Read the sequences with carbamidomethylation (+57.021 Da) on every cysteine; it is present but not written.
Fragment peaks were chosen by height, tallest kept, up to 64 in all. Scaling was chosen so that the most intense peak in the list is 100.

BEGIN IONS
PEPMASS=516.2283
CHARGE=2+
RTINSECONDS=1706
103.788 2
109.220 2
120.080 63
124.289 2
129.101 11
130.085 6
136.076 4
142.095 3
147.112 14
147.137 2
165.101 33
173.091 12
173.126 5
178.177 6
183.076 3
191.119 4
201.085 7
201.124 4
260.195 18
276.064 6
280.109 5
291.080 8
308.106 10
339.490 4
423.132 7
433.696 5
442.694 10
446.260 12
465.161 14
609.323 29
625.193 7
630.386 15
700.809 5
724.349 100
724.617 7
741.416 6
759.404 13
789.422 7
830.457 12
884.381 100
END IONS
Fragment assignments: 724.349 -> y6+, 884.381 -> y7+, 120.080 -> imm. F, 609.323 -> y5+, 260.195 -> y2+, 147.112 -> y1+, 465.161 -> internal-DYGE, 446.260 -> y4+, 129.101 -> y1-H2O+, 308.106 -> b2+, 442.694 -> y7++, 423.132 -> b3+, 276.064 -> internal-CD, 130.085 -> y1-NH3+, 280.109 -> a2+, 136.076 -> imm. Y
Candidate: FCDYGEIK
Estimated probability: 99%
Molecular formula: C46H66N10O15S
Calculated monoisotopic mass: 1030.4430 Da
Mass error: -0.9 ppm
Bonds covered: 6 of 7
Source protein: RNA-binding protein 8A (tsu, Q9V535)
Position in protein: 93-100
Measured neutral mass: 1030.442 Da

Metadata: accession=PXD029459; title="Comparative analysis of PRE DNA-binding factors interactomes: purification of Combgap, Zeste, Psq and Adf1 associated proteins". The sample was prepared from Drosophila melanogaster. Sample details: strain: S2 cells; material: nuclear extract; extract: immunoprecipitation eluate. Enzyme: trypsin. The spectra were recorded on Orbitrap Fusion Lumos.